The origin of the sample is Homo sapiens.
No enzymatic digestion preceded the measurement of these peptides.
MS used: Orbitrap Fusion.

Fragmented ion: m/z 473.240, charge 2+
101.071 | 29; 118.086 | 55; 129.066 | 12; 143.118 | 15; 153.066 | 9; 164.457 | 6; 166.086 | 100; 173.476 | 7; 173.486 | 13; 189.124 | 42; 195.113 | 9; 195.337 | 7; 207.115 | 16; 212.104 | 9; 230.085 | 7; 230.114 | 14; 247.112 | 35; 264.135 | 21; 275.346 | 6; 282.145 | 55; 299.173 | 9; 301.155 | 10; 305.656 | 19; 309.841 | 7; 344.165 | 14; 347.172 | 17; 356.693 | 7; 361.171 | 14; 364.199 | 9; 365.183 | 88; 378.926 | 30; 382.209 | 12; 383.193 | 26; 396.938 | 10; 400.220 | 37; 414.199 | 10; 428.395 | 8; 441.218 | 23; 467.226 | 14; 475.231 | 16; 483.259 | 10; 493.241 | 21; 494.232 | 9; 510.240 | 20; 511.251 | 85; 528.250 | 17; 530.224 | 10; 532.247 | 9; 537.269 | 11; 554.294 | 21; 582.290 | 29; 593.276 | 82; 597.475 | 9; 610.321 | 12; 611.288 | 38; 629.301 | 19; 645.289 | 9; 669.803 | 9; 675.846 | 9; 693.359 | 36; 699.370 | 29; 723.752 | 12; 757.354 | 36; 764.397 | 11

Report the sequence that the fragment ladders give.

With a charge of 2+, the precursor at m/z 473.240 amounts to 944.465 Da as a neutral molecule.

Reading from the C-terminal end, the y series starts at water plus a proton (19.018):
y1 118.086: +99.068 = V
y2 189.124: +71.038 = A
y? 699.370: +510.246 = a gap, not read here
Last y -> MH+ (whole peptide): 246.10 = possibly M(+15.99) + V (order not shown)

The b ladder begins at 1.007 (a proton) and is read from the N-terminus:
b2 247.112: +246.105 = possibly M(+15.99) + V (order not shown)
b3 344.165: +97.053 = P
b4 441.218: +97.053 = P
b5 528.250: +87.032 = S
b6 629.301: +101.051 = T
b7 757.354: +128.053 = Q
From the final b ion to the full peptide (MH+, water subtracted): 170.11 = possibly A + V, or G + L/I (order not shown)

Sequence with mass gaps: {246.105}PPSTQAV.

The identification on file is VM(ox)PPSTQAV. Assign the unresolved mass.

246.105 = VM(ox) (calculated 246.104)
The peptide's calculated mass is 944.464 Da.

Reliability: 99%
Labelled peaks: immonium Q (101.071), y1 (118.086), y2 (189.124), b2 (247.112), internal PPS-H2O (264.135), internal PPS (282.145), y3-H2O (299.173), b3 (344.165), internal PPST (383.193), y4-H2O (400.220), internal PSTQ (414.199), b4 (441.218), b5-H2O (510.240), internal PPSTQ (511.251), b5 (528.250), internal PPSTQA (582.290), b6-H2O (611.288), b6 (629.301), b7-CH4SO (693.359), y7 (699.370), b7 (757.354), b8-CH4SO (764.397)